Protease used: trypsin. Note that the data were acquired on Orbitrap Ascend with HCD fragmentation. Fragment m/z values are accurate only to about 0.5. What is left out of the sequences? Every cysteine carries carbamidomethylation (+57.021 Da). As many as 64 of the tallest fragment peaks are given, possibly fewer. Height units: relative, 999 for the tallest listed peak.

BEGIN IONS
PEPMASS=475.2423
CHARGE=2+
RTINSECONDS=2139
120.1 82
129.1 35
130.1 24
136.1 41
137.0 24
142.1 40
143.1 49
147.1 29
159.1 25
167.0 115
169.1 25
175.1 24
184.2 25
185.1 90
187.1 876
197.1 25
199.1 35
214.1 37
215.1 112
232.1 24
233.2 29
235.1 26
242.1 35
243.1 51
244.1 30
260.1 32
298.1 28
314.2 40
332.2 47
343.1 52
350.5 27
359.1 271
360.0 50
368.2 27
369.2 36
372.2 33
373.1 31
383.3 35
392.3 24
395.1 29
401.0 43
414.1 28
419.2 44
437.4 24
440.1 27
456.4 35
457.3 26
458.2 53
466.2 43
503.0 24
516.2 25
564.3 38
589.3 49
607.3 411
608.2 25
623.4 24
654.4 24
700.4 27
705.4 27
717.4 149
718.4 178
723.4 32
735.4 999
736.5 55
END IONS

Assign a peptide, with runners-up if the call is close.
TIQMGSFR[Label:13C(6)15N(4)]
ID confidence: secure
Alternatives: n/a

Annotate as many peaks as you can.
120.1: imm F
167.0: y1-H2O
185.1: y1
187.1: a2
197.1: b2-H2O
215.1: b2
314.2: y2-H2O
332.2: y2
343.1: b3
359.1: y6-H2O(2+)
419.2: y3
458.2: y4-H2O
589.3: y5-H2O
607.3: y5
608.2: y5 M+1
717.4: y6-H2O
718.4: y6-NH3
735.4: y6
736.5: y6 M+1

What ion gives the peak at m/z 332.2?
That peak, m/z 332.2, is y2: the last 2 residues (FR), charge 1+.

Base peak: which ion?
m/z 735.4 = y6; the last 6 residues (QMGSFR), charge 1+.